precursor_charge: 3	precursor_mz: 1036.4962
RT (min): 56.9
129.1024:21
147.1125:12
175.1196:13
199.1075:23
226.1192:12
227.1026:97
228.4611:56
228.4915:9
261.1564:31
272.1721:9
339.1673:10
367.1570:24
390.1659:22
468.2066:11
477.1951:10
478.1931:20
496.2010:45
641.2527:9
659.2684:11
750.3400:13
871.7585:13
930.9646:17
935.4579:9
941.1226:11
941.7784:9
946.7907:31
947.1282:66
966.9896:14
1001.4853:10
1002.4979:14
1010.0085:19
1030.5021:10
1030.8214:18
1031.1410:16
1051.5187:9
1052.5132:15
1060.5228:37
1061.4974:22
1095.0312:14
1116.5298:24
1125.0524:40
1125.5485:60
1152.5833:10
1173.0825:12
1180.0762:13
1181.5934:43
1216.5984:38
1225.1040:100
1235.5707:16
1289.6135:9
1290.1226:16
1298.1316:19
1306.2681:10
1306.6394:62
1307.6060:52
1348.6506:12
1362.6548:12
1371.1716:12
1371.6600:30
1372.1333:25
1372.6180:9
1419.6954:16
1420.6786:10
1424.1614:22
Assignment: (pyro)-QGTPEYSLETSAGREAVLSNQRPGYGDNK (prob. 99%)
Monoisotopic mass: 3106.4592 Da
Precursor error: +2.4 ppm
Share of listed intensity explained: 72%
Backbone bonds with an ion: 14 of 28
From protein: Homeobox protein Hox-B9 (HOXB9, P17482)
Precursor neutral mass: 3106.467 Da
Peak annotations:
129.1024: y1-H2O
147.1125: y1
199.1075: internal TP
227.1026: internal PE
261.1564: y2
339.1673: a4
367.1570: b4
390.1659: internal PEY
468.2066: a5
477.1951: internal PEYS
478.1931: b5-H2O
496.2010: b5
641.2527: b6-H2O
659.2684: b6
750.3400: y7
930.9646: y17++
946.7907: y26+++
947.1282: y26+++ isotope
1001.4853: y19-NH3++
1010.0085: y19++
1030.5021: parent-H2O+++
1030.8214: parent-NH3+++
1051.5187: y20-H2O++
1060.5228: y20++
1116.5298: y21-NH3++
1125.0524: y21++
1125.5485: y21++ isotope
1173.0825: y22-NH3++
1181.5934: y22++
1216.5984: y23-NH3++
1225.1040: y23++
1235.5707: y11
1298.1316: y24-NH3++
1306.6394: y24++
1348.6506: y12
1362.6548: y25-NH3++
1371.1716: y25++
1419.6954: y26++
1424.1614: b27++

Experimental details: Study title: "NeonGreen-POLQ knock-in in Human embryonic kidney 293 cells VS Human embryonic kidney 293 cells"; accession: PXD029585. Sample origin: Homo sapiens. Recorded for this sample: strain: HEK-293T; material: nuclear extract; extract: mNeonGreen-Trap immunoprecipitation. Digestion enzyme: trypsin. MS instrument: Orbitrap Exploris 480 | fragmentation: HCD.